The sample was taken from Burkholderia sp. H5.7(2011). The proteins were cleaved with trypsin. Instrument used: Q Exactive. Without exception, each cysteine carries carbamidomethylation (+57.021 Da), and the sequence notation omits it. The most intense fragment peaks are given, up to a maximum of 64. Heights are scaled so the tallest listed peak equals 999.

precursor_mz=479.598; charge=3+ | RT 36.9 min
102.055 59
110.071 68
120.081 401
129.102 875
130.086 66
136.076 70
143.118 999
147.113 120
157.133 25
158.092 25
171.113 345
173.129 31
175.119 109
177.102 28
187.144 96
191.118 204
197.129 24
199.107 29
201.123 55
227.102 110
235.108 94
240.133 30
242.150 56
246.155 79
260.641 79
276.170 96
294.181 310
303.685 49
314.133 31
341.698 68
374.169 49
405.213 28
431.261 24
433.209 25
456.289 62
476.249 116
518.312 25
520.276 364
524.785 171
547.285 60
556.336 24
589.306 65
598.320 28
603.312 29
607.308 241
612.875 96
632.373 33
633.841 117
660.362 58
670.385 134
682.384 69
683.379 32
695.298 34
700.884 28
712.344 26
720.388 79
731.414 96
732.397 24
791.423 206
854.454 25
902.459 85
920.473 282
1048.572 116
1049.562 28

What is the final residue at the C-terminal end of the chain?
Lysine, written K.

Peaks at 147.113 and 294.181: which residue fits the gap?
gap=147.068; residue=phenylalanine (F); residue mass=147.068

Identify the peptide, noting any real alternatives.
#1 AVAFKEALSPEFK, probability 0.99

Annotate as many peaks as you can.
102.055: imm(E) | 120.081: imm(F) | 129.102: y1-H2O | 130.086: y1-NH3 | 143.118: a2 | 147.113: y1 | 171.113: b2 | 173.129: int(LS-CO) | 199.107: int(PE-CO) | 201.123: int(LS) | 227.102: int(PE) | 242.150: b3 | 260.641: y4 2+ | 276.170: y2-H2O | 294.181: y2 | 314.133: int(SPE) | 374.169: int(PEF) | 405.213: y3-H2O | 476.249: int(AFKE) | 520.276: y4 | 524.785: y9 2+ | 589.306: y5-H2O | 598.320: y10 2+ | 607.308: y5 | 633.841: y11 2+ | 683.379: y12 2+ | 720.388: y6 | 791.423: y7 | 902.459: y8-H2O | 920.473: y8 | 1048.572: y9

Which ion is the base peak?
m/z 143.118 is due to a2, that is, the first 2 residues (AV), charge 1+, minus CO.

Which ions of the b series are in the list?
b2 and b3.